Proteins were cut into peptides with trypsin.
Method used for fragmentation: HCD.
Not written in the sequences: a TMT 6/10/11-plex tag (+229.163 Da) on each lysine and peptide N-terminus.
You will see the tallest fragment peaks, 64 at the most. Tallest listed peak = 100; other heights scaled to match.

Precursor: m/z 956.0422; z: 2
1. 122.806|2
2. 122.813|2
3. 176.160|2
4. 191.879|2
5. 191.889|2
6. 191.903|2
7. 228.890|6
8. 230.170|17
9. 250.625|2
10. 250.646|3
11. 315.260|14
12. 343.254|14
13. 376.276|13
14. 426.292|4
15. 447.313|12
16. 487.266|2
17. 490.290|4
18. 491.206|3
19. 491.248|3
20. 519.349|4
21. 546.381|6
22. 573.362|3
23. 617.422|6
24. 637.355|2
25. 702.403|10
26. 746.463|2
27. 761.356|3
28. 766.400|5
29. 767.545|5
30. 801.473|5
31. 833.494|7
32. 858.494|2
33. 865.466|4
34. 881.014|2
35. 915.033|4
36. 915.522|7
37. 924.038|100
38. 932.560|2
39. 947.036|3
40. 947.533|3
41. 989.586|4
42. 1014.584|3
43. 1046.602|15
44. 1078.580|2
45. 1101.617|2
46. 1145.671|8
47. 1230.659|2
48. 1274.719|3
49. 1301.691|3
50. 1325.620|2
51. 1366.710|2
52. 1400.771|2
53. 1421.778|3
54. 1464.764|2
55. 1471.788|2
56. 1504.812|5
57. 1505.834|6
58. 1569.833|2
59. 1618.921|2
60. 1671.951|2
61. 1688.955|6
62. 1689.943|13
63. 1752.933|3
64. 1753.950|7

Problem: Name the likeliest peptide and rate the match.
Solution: IM(ox)FEVGGVSEAVAK (99%)

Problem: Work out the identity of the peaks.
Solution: 376.276 y1 | 447.313 y2 | 546.381 y3 | 617.422 y4 | 746.463 y5 | 833.494 y6 | 932.560 y7 | 989.586 y8 | 1046.602 y9 | 1145.671 y10 | 1274.719 y11 | 1421.778 y12 | 343.254 b1 | 490.290 b2 | 637.355 b3 | 766.400 b4 | 865.466 b5 | 1078.580 b8 | 1464.764 b12 | 1504.812 y13-CH4SO | 426.292 b2-CH4SO | 573.362 b3-CH4SO | 702.403 b4-CH4SO | 801.473 b5-CH4SO | 858.494 b6-CH4SO | 1014.584 b8-CH4SO | 1101.617 b9-CH4SO | 1230.659 b10-CH4SO | 1301.691 b11-CH4SO | 1400.771 b12-CH4SO | 315.260 a1 | 924.038 p-CH4SO²⁺ | 947.036 p-H2O²⁺ | 947.533 p-NH3²⁺ | 230.170 tag ion

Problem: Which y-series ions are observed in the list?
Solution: y1, y2, y3, y4, y5, y6, y7, y8, y9, y10, y11 and y12.

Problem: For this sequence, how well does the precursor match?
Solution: The calculated m/z is 956.0367, so the error is +5.7 ppm.

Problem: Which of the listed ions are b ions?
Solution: b1, b2, b3, b4, b5, b8 and b12.

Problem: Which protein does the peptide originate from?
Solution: Large ribosomal subunit protein uL16 (rplP, A0A0D6U8P4), residues 102 to 115.